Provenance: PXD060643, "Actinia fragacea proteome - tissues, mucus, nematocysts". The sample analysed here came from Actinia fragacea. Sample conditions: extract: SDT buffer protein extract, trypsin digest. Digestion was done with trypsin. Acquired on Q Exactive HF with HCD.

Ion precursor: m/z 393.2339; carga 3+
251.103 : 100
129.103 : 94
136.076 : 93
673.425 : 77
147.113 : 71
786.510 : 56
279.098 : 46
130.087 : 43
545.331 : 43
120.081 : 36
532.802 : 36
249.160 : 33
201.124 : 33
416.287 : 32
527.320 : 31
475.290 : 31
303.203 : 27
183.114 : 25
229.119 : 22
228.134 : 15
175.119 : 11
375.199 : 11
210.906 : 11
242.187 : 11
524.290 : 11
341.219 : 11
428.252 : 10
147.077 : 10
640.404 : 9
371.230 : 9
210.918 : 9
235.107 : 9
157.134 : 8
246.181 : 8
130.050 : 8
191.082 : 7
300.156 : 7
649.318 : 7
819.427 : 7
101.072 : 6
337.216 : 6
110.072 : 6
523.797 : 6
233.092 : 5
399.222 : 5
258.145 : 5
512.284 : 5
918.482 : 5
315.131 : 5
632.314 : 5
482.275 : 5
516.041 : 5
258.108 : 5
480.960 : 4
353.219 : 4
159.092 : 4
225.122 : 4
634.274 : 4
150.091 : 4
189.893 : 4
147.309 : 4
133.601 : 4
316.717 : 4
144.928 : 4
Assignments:
m/z 147.113: y1
m/z 246.181: y2
m/z 303.203: y3
m/z 416.287: y4
m/z 545.331: y5
m/z 673.425: y6
m/z 337.216: y6++
m/z 786.510: y7
m/z 475.290: y8++
m/z 532.802: y9++
m/z 229.119: b2
m/z 129.103: y1-H2O
m/z 130.087: y1-NH3
m/z 527.320: y5-H2O
m/z 523.797: y9-H2O++
m/z 524.290: y9-NH3++
m/z 201.124: a2
m/z 242.187: LK internal
m/z 251.103: DY-CO internal
m/z 258.145: KE internal
m/z 279.098: DY internal
m/z 300.156: ELG internal
m/z 353.219: LKE-H2O internal
m/z 371.230: LKE internal
m/z 399.222: ELGV internal
m/z 428.252: KELG internal
m/z 136.076: imm. Y
Best match: LDYLKELGVK
Reliability: 99%
Modifications: none | Calculated monoisotopic mass: 1176.6754 Da | Mass error: +3.8 ppm | Matched intensity: 74% | Cleavages seen: 9 of 9 | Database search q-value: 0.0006 | Protein: Neutral and basic amino acid transport protein rBAT-like (LOC116304662, A0A6P8ITS1) | Protein positions: 113-122 | Precursor neutral mass: 1176.680 Da | Residues the ladder does not order: none